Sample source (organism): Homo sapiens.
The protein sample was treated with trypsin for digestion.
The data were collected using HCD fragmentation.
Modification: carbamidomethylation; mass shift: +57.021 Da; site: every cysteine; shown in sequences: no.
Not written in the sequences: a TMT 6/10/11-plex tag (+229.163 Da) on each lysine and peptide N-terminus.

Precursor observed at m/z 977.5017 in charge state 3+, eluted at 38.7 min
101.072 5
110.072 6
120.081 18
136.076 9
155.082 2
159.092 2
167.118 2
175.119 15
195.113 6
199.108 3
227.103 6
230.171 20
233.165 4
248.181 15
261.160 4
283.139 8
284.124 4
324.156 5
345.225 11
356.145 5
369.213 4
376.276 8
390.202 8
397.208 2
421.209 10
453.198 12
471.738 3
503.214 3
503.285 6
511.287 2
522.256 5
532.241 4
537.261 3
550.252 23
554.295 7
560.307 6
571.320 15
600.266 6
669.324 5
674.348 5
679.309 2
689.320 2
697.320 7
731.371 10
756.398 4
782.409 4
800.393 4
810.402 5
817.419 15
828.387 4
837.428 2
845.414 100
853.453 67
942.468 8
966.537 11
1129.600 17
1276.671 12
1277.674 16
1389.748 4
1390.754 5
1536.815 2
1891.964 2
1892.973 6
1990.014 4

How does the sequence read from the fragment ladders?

The precursor, m/z 977.5017 with charge state 3+, has neutral mass 2929.483 Da.

For the y series, read from the C-terminus and start from water plus a proton (19.018):
y1 175.119: +156.101 = R
y3 345.225: +170.106 = possibly A + V, or G + L/I (order not shown)
y5 571.320: +226.095 = possibly E + P (order not shown)
y7 756.398: +185.078 = possibly A + N, or G + Q (order not shown)
y8 853.453: +97.055 = P
y9 966.537: +113.084 = L/I
y10 1129.600: +163.063 = Y
y11 1276.671: +147.071 = F
y12 1389.748: +113.077 = L/I
y13 1536.815: +147.067 = F
y? 1891.964: +355.149 = a stretch of undetermined residues
The last y ion falls 1038.53 short of MH+, which corresponds to a stretch of undetermined residues

The b series is read from the N-terminus and starts from a proton (1.007):
b1 390.202: +389.195 = C(+57.02) with the terminal +229.16
b2 503.285: +113.083 = L/I
b3 560.307: +57.022 = G
b4 674.348: +114.041 = N
b5 731.371: +57.023 = G
b6 845.414: +114.043 = N
b7 942.468: +97.054 = P

Given the precursor mass, the b ion at 942.468 and the y ion at 1891.964 break bonds that are 97.07 apart: P

Combined: CLGNGNPP(355.149 Da)FLFYLP(185.078 Da)(226.095 Da)(170.106 Da)R. These steps give only the mass of each gap. I and L are not distinguished.

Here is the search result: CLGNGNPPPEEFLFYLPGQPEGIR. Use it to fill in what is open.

Gap 355.149 -> PEE (355.138)
Gap 185.078 -> GQ (185.080)
Gap 226.095 -> PE (226.095)
Gap 170.106 -> GI (170.106)
Whole peptide: calculated 2929.464 Da, measured 2929.483.

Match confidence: high
Annotation: imm(Q) = 101.072, imm(F) = 120.081, imm(Y) = 136.076, int PG = 155.082, int PP-CO = 167.118, y1 = 175.119, int PP = 195.113, int PE-CO = 199.108, int PE = 227.103, intact tag = 230.171, int FL-CO = 233.165, int FL = 261.160, int PGQ = 283.139, int PEG = 284.124, int PPE = 324.156, y3 = 345.225, int PEE = 356.145, b1 = 390.202, int PEGI = 397.208, int PPPE = 421.209, int PPEE = 453.198, int PEEF = 503.214, b2 = 503.285, int PPPEE = 550.252, y5-NH3 = 554.295, b3 = 560.307, y5 = 571.320, int PPEEF = 600.266, b4 = 674.348, int PPPEEF = 697.320, b5 = 731.371, y7 = 756.398, a6 = 817.419, b6-NH3 = 828.387, b6 = 845.414, y8 = 853.453, b7 = 942.468, y9 = 966.537, y10 = 1129.600, y11 = 1276.671, y11 M+1 = 1277.674, y12 = 1389.748, y12 M+1 = 1390.754, y13 = 1536.815, y16 = 1891.964